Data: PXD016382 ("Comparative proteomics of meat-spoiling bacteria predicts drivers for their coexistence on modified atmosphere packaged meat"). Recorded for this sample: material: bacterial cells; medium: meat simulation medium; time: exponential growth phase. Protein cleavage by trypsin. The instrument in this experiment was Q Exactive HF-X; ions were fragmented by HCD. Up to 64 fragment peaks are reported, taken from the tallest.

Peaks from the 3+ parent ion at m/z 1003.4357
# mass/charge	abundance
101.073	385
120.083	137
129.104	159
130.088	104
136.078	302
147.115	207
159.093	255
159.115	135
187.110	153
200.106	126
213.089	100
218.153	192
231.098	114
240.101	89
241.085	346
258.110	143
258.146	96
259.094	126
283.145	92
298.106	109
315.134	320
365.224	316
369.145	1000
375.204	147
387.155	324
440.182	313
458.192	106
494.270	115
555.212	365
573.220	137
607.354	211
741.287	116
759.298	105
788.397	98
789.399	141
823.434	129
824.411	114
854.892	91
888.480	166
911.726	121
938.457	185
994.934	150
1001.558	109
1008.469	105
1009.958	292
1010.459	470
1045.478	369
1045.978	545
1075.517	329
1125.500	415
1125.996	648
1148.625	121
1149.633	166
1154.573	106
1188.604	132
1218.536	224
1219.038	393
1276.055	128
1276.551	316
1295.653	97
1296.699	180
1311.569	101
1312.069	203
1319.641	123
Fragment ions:
y1 +K	147.115
y2 +A	218.153
y3 +F	365.224
y4 +E	494.270
y5 +L	607.354
y7 +TD	823.434
y8 +D	938.457
y9 +H	1075.517
y10 +L	1188.604
y11 +M	1319.641
y14++ +EME	854.892
y18++	1009.958
y19++ +A	1045.478
y20++ +C(+57.02)	1125.500
y21++ +W	1218.536
y22++ +D	1276.055
y23++ +A	1311.569
b2 +EE	259.094
b3 +Q	387.155
b4 +A	458.192
b5 +D	573.220
b6 +W	759.298
y1-H2O	129.104
y1-NH3	130.088
b2-H2O	241.085
b3-H2O	369.145
b4-H2O	440.182
b5-H2O	555.212
b6-H2O	741.287
a2	231.098
int(QA)	200.106
int(EQ-H2O)	240.101
int(EQ)	258.110
int(QAD)	315.134
Q immonium	101.073
F immonium	120.083
W immonium	159.093
y18++ 13C	1010.459
y19++ 13C	1045.978
y20++ 13C	1125.996
y21++ 13C	1219.038
y22++ 13C	1276.551
y23++ 13C	1312.069
Possible sequences:
#1 EEQADWC(+57.02)AGN(-17.03)GVEMEMLHDTDLEFAK (leaning, 70%)